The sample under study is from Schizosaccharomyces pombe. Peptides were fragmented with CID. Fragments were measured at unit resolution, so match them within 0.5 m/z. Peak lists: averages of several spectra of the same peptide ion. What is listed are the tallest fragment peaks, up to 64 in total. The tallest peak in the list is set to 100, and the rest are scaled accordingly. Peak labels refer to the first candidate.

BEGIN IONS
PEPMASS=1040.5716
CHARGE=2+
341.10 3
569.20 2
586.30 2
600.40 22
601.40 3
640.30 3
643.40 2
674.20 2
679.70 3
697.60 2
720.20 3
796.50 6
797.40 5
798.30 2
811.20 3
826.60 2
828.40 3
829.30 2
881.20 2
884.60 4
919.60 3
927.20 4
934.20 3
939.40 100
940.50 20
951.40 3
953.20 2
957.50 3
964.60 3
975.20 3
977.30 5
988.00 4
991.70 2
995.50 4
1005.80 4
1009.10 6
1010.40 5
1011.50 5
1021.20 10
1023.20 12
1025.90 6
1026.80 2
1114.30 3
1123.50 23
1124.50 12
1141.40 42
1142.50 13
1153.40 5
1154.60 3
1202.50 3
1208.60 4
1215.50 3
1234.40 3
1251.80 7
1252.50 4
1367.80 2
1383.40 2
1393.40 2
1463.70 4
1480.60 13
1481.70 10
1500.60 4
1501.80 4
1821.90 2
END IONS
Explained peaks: 600.40: y5, 939.40: y8, 1123.50: y10, 957.50: b9, 1141.40: b11, 1367.80: b13, 1480.60: b14, 811.20: b8-H2O, 1010.40: b10-H2O, 1011.50: b10-NH3, 1463.70: b14-NH3, 601.40: y5 isotope, 940.50: y8 isotope, 1142.50: b11 isotope, 1481.70: b14 isotope
Best match: LVMLDGSIQAIPEIPQDLK
Chance of being right: 90%
PTMs: none
Molecular formula: C93H158N22O29S
Intensity explained: 59%
From protein: Ribonucleoside-diphosphate reductase large chain (cdc22, P36602)
Protein's organism: Schizosaccharomyces pombe
Residues whose order the peaks leave open: L1-Q9, A10-I11, P12-E13, P15-K19